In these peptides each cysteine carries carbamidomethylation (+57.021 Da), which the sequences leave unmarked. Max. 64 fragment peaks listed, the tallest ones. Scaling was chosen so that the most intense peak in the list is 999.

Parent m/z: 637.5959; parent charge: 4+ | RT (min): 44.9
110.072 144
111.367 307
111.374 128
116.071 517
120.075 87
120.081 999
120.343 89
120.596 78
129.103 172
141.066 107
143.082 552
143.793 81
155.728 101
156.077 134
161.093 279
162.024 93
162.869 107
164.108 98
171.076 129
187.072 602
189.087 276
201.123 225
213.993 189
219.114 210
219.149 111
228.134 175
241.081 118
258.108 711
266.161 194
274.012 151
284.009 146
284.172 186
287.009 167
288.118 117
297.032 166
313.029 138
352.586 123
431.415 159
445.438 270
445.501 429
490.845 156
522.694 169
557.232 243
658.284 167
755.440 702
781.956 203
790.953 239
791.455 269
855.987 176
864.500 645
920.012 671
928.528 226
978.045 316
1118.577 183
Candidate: STGEAFVQFASQEIAEKALKKHK
Reliability: 0.90
Modifications: none | Matched intensity: 50% | Bond coverage: 7 of 22
What each peak is: 110.072 -> imm(H), 120.081 -> imm(F), 129.103 -> y1-H2O, 161.093 -> a2, 171.076 -> b2-H2O, 189.087 -> b2, 258.108 -> internal GEA, 266.161 -> y2-H2O, 284.172 -> y2, 288.118 -> internal TGE, 755.440 -> y13++, 781.956 -> y14-H2O++, 790.953 -> y14++, 791.455 -> y14++ M+1, 855.987 -> y15-NH3++, 864.500 -> y15++, 920.012 -> y16-NH3++, 928.528 -> y16++, 978.045 -> y17++

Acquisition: The sample was obtained from Homo sapiens. The digest was prepared with trypsin. Tandem mass spectra were obtained by HCD.